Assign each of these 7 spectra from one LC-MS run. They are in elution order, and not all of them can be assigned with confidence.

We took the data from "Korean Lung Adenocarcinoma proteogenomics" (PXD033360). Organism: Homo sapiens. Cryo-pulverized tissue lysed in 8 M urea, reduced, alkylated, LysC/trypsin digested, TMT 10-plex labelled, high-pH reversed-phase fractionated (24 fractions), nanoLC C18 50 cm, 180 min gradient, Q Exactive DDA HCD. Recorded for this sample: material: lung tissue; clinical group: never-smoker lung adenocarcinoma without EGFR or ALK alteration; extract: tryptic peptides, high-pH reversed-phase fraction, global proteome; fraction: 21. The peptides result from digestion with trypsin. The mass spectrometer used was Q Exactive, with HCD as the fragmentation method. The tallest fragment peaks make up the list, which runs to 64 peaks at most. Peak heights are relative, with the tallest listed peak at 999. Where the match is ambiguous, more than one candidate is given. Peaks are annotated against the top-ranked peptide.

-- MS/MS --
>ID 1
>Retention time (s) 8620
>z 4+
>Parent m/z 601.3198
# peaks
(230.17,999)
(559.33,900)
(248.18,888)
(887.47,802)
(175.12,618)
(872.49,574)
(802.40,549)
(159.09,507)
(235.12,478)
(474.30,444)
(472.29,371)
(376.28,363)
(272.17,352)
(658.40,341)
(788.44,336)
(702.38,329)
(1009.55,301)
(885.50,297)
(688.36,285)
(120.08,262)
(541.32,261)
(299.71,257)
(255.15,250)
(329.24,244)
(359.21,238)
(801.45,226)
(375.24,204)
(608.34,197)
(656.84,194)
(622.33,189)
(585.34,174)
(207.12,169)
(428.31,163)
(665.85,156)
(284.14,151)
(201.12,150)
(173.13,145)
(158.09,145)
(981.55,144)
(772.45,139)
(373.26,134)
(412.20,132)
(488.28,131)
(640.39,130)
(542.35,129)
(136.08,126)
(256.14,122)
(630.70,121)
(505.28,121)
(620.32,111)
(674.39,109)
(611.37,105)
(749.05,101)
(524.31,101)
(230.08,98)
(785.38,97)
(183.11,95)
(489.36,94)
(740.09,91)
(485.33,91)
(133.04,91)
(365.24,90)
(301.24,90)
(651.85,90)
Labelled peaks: 175.12 (y1 +R); 375.24 (y3 +SL); 474.30 (y4 +V); 788.44 (y6 +WQ); 885.50 (y7 +P); 329.24 (b1 +[+229.1629]-V); 428.31 (b2 +V); 485.33 (b3 +G); 542.35 (b4 +G); 702.38 (b5 +C[+57.0215]); 801.45 (b6 +V); 872.49 (b7 +A); 1009.55 (b8 +H); 505.28 (b8++); 622.33 (b10++ +PH); 665.85 (b11++ +S); 158.09 (y1-NH3); 585.34 (y5-NH3); 656.84 (b11-H2O++); 301.24 (a1); 674.39 (a5); 981.55 (a8); 412.20 (int(PWQ)); 133.04 (Imm-C(cam)); 159.09 (Imm-W); 230.17 (intact tag)
Putative peptide: [+229.1629]-VVGGC[+57.0215]VAHPHSWPWQVSLR at M+1, confident
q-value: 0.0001 | Neutral mass: 2401.250 Da (M+1 peak) | Residues whose order the peaks leave open: P9-H10, W14-Q15, S17-L18

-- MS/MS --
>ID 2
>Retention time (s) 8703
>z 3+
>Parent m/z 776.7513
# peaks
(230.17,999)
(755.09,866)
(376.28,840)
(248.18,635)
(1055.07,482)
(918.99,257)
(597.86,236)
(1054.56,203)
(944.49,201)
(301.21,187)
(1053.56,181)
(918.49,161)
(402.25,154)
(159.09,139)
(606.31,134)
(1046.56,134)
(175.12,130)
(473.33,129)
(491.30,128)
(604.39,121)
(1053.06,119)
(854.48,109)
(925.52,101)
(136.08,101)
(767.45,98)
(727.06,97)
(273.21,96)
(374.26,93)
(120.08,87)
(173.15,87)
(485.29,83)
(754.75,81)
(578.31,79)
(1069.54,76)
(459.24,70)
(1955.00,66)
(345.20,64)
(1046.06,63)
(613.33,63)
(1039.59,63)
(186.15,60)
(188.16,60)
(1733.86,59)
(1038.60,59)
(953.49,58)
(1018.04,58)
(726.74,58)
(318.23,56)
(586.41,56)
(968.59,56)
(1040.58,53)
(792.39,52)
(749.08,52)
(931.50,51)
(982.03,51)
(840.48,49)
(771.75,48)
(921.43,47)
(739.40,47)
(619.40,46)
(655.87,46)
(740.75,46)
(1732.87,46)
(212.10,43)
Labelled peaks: 376.28 (y1 +K[+229.1629]); 491.30 (y2 +D); 604.39 (y3 +L); 767.45 (y4 +Y); 854.48 (y5 +S); 925.52 (y6 +A); 1038.60 (y7 +L); 597.86 (y8++ +R); 301.21 (b1 +[+229.1629]-A); 402.25 (b2 +T); 485.29 (b3-CH4SO); 840.48 (b6-CH4SO); 1069.54 (b8-CH4SO); 273.21 (a1); 374.26 (a2); 755.09 (precursor-CH4SO+++); 136.08 (Imm-Y); 230.17 (intact tag); 1039.59 (y7 M+1)
Putative peptide: [+229.1629]-ATM[+15.9949]QNLNDRLASYLDK[+229.1629] at M+1, possible; [+229.1629]-ATM[+15.9949]QN[+0.9840]LNDRLASYLDK[+229.1629], unlikely; [+229.1629]-ATM[+15.9949]Q[+0.9840]NLNDRLASYLDK[+229.1629], unlikely
Neutral mass: 2327.232 Da (M+1 peak)

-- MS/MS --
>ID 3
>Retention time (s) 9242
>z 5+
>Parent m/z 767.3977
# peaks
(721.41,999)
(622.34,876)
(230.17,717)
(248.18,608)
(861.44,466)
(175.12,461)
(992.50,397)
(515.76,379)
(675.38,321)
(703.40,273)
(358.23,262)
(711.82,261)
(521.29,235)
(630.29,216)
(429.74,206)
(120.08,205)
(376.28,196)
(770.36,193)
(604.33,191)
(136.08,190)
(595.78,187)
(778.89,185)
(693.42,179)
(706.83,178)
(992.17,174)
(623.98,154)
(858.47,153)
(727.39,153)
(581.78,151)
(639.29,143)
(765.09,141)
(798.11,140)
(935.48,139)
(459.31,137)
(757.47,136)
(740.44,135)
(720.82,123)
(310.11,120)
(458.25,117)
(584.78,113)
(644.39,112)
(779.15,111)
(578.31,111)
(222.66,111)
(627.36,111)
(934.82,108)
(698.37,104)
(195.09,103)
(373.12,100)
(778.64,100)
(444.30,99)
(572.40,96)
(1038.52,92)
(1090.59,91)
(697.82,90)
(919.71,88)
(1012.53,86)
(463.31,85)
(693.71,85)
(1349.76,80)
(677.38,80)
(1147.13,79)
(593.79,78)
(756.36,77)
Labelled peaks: 175.12 (y1 +R); 444.30 (y3 +LR); 222.66 (y3++); 644.39 (y5 +AE); 757.47 (y6 +L); 1349.76 (y12); 675.38 (y12++); 861.44 (y15++ +PC[+57.0215]D); 693.71 (y16+++ +K[+229.1629]); 1090.59 (y17++ +T); 727.39 (y17+++); 1147.13 (y18++ +L); 765.09 (y18+++); 798.11 (y19+++ +V); 934.82 (y22+++ +C[+57.0215]SY); 992.17 (y24+++ +GD); 358.23 (b1 +[+229.1629]-Q); 521.29 (b2 +Y); 622.34 (b3 +T); 721.41 (b4 +V); 858.47 (b5 +H); 429.74 (b5++); 458.25 (b6++ +G); 515.76 (b7++ +D); 595.78 (b8++ +C[+57.0215]); 639.29 (b9++ +S); 720.82 (b10++ +Y); 770.36 (b11++ +V); 627.36 (y5-NH3); 740.44 (y6-NH3); 604.33 (b3-H2O); 703.40 (b4-H2O); 630.29 (b9-H2O++); 711.82 (b10-H2O++); 693.42 (a4); 195.09 (int(HG)); 310.11 (int(HGD)); 373.12 (int(PC[+57.0215]D)); 459.31 (int(TK[+229.1629])); 572.40 (int(LTK[+229.1629])); 120.08 (Imm-F); 136.08 (Imm-Y); 230.17 (intact tag); 992.50 (y24+++ M+1)
Putative peptide: [+229.1629]-QYTVHGDC[+57.0215]SYVLTK[+229.1629]PC[+57.0215]DSSAFTVLAELRR at M+1, confident
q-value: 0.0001 | Neutral mass: 3831.952 Da (M+1 peak) | Residues whose order the peaks leave open: P15-D17, S18-V23, A25-E26, L27-R28

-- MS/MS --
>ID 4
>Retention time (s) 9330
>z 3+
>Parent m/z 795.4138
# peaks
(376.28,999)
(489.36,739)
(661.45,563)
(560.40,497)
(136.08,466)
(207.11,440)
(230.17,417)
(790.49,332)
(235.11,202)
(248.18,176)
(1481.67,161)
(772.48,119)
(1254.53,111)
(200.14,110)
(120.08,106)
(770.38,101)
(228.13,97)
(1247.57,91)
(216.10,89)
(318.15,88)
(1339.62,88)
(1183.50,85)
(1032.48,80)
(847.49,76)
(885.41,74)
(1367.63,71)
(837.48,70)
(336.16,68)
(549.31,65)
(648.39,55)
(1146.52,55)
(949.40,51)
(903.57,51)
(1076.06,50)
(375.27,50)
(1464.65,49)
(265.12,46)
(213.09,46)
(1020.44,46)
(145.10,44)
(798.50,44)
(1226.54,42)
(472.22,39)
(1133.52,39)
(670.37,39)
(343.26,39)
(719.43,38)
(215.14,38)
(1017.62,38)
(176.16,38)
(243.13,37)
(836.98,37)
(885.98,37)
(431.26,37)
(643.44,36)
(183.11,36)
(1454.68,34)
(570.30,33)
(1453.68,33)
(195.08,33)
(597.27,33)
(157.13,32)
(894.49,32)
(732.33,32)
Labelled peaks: 376.28 (y1 +K[+229.1629]); 489.36 (y2 +I); 560.40 (y3 +A); 661.45 (y4 +T); 790.49 (y5 +E); 903.57 (y6 +I); 1017.62 (y7 +N); 836.98 (y13++); 894.49 (y14++ +D); 235.11 (b2 +AY); 336.16 (b3 +T); 597.27 (b5 +NF); 1183.50 (b10); 1254.53 (b11 +A); 1367.63 (b12 +L); 1481.67 (b13 +N); 643.44 (y4-H2O); 772.48 (y5-H2O); 885.98 (y14-NH3++); 318.15 (b3-H2O); 732.33 (b13-H2O++); 207.11 (a2); 1226.54 (a11); 1339.62 (a12); 200.14 (int(LN-CO)); 215.14 (int(IE-CO)); 216.10 (int(TN)); 228.13 (int(LN)); 243.13 (int(IE)); 265.12 (int(YT)); 472.22 (int(DAER)); 120.08 (Imm-F); 136.08 (Imm-Y); 230.17 (intact tag); 837.48 (y13++ M+1)
Putative peptide: AYTNFDAERDALNIETAIK[+229.1629], confident
Error: -1.1 ppm | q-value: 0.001 | Neutral mass: 2383.220 Da | Residues whose order the peaks leave open: A1-Y2, N4-F5, A7-D10

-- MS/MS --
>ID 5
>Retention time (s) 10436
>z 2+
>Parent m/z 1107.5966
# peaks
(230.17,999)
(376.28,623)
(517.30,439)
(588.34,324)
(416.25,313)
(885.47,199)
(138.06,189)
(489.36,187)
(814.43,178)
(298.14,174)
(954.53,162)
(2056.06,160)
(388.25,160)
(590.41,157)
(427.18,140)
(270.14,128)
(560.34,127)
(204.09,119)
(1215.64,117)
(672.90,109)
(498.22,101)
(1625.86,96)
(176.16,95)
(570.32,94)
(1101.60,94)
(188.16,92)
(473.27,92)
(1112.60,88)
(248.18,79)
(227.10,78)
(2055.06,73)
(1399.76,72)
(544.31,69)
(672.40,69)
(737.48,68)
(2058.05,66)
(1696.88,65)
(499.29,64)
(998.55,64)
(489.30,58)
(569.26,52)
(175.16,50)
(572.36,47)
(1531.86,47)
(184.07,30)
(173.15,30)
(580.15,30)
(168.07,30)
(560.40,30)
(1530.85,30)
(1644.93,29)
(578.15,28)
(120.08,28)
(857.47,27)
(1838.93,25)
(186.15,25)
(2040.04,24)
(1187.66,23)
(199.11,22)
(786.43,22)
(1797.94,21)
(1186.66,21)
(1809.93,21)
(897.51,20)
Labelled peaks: 376.28 (y1 +K[+229.1629]); 489.36 (y2 +I); 590.41 (y3 +T); 737.48 (y4 +F); 897.51 (y5 +C[+57.0215]); 954.53 (y6 +G); 1101.60 (y7 +F); 1215.64 (y8 +N); 1399.76 (y10 +AI); 1625.86 (y12 +PE); 1696.88 (y13 +A); 1797.94 (y14 +T); 416.25 (b1 +[+229.1629]-W); 517.30 (b2 +T); 588.34 (b3 +A); 814.43 (b5 +PE); 885.47 (b6 +A); 998.55 (b7 +I); 1112.60 (b8 +N); 499.29 (b2-H2O); 570.32 (b3-H2O); 388.25 (a1); 489.30 (a2); 560.34 (a3); 857.47 (a6); 199.11 (int(PE-CO)); 227.10 (int(PE)); 270.14 (int(TAP)); 298.14 (int(APE)); 120.08 (Imm-F); 230.17 (intact tag)
Putative peptide: [+229.1629]-WTAPEAINFGC[+57.0215]FTIK[+229.1629] at M+1, confident
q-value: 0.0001 | Neutral mass: 2213.179 Da (M+1 peak) | Residues whose order the peaks leave open: P4-E5

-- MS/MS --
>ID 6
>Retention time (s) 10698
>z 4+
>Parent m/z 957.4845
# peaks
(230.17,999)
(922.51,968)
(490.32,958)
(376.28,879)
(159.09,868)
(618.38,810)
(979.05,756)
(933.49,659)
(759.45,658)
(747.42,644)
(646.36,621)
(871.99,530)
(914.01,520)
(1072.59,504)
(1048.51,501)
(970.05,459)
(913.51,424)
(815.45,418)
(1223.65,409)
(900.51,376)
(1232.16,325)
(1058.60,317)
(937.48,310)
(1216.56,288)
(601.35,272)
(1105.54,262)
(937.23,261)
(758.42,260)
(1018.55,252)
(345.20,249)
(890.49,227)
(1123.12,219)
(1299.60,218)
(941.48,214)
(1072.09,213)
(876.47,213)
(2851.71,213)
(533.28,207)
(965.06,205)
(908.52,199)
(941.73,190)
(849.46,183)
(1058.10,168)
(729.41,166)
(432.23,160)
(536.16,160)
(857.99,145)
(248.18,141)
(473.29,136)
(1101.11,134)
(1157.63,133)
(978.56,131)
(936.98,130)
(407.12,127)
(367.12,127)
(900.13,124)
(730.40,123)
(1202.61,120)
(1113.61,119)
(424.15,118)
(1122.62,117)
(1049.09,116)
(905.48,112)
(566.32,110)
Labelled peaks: 376.28 (y1 +K[+229.1629]); 490.32 (y2 +N); 618.38 (y3 +Q); 747.42 (y4 +E); 876.47 (y5 +E); 933.49 (y6 +G); 1048.51 (y7 +D); 1105.54 (y8 +G); 345.20 (b1 +[+229.1629]-D); 432.23 (b2 +S); 533.28 (b3 +T); 646.36 (b4 +L); 759.45 (b5 +I); 890.49 (b6 +M); 1018.55 (b7 +Q); 758.42 (b11++); 815.45 (b12++ +N); 871.99 (b13++ +L); 922.51 (b14++ +T); 979.05 (b15++ +L); 1072.09 (b16++ +W); 1122.62 (b17++ +T); 1223.65 (b19++ +SD); 473.29 (y2-NH3); 601.35 (y3-NH3); 729.41 (y4-H2O); 730.40 (y4-NH3); 1216.56 (y9-NH3); 1113.61 (b8-H2O); 913.51 (b14-H2O++); 970.05 (b15-H2O++); 1157.63 (b18-NH3++); 159.09 (Imm-W); 230.17 (intact tag); 914.01 (b14-H2O++ M+1); 1072.59 (b16++ M+1); 1123.12 (b17++ M+1)
Putative peptide: [+229.1629]-DSTLIMQLLRDNLTLWTSDM[+15.9949]QGDGEEQNK[+229.1629] at M+1, confident
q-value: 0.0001 | Neutral mass: 3825.909 Da (M+1 peak) | Residues whose order the peaks leave open: L8-D11, S18-D19, M20-Q21

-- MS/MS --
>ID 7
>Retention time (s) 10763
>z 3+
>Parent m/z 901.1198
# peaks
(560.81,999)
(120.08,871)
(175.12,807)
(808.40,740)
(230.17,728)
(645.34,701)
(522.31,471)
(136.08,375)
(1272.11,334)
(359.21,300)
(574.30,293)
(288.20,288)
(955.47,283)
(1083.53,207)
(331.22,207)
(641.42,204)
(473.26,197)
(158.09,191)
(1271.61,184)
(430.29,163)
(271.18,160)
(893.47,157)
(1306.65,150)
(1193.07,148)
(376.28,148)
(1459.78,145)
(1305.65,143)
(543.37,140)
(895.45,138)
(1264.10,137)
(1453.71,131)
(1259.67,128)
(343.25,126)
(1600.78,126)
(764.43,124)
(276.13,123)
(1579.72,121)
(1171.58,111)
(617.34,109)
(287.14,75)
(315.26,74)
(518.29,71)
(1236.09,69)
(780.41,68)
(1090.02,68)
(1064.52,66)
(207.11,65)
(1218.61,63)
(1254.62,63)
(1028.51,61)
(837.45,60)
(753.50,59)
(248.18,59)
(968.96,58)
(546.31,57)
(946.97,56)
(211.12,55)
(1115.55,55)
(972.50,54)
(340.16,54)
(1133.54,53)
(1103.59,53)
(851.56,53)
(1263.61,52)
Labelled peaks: 175.12 (y1 +R); 288.20 (y2 +L); 522.31 (y4 +SF); 764.43 (y6 +LE); 893.47 (y7 +E); 560.81 (y9++ +AR); 359.21 (b1 +[+229.1629]-E); 473.26 (b2 +N); 574.30 (b3 +T); 645.34 (b4 +A); 808.40 (b5 +Y); 955.47 (b6 +F); 1083.53 (b7 +Q); 1579.72 (b11); 158.09 (y1-NH3); 271.18 (y2-NH3); 1103.59 (y9-NH3); 1218.61 (y10-NH3); 1305.65 (y11-NH3); 331.22 (a1); 546.31 (a3); 617.34 (a4); 780.41 (a5); 276.13 (int(FQ)); 287.14 (int(NTA)); 120.08 (Imm-F); 136.08 (Imm-Y); 230.17 (intact tag); 1306.65 (y11-NH3 M+1)
Putative peptide: [+229.1629]-ENTAYFQFFSDARELESFLR at M+2, confident
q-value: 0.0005 | Neutral mass: 2700.338 Da (M+2 peak) | Residues whose order the peaks leave open: F8-D11, A12-R13, L15-E16, S17-F18